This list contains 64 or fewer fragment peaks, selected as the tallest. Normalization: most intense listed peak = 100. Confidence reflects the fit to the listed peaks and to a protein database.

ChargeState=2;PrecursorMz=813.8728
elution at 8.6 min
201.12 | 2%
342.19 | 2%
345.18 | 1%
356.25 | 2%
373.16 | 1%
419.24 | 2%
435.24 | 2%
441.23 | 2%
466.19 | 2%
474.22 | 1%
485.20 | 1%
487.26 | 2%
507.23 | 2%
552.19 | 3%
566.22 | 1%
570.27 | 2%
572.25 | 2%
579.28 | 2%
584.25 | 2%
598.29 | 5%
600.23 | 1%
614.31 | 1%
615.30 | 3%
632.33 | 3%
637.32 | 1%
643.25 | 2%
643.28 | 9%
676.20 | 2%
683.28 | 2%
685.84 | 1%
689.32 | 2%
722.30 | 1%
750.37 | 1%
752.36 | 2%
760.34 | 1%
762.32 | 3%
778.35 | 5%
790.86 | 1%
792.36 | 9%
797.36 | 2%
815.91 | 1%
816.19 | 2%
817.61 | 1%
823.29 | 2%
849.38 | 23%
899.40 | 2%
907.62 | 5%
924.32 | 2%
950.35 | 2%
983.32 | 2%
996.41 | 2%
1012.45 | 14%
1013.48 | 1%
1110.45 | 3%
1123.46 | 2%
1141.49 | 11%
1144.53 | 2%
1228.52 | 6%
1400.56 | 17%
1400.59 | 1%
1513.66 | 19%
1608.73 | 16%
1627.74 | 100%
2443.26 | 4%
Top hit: LLDGSEYGC[Carbamidomethyl]DVDKR (99%)
Modifications: carbamidomethylation on C9 | Formula: C67H107N19O26S | Theoretical neutral mass: 1625.7355 Da | Intensity explained: 37% | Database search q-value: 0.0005 | Measured neutral mass: 1625.731 Da | Stretches of unproven order: V11-R14
Peak labels: 849.38 (y7+), 1513.66 (y13+), 1400.56 (y12+), 1012.45 (y8+), 1141.49 (y9+), 643.28 (y11++), 792.36 (y6+), 1228.52 (y10+), 778.35 (b7+), 632.33 (y5+), 1110.45 (b10+), 615.30 (b6+), 750.37 (a7+), 760.34 (b7-H2O+)

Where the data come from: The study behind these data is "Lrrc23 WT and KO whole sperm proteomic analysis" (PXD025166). The sample is from Mus musculus. Sample details: material: sperm; genotype: wild type; extract: urea lysate, trypsin digest. Protein cleavage by trypsin. The experiment used timsTOF Pro as its mass spectrometer.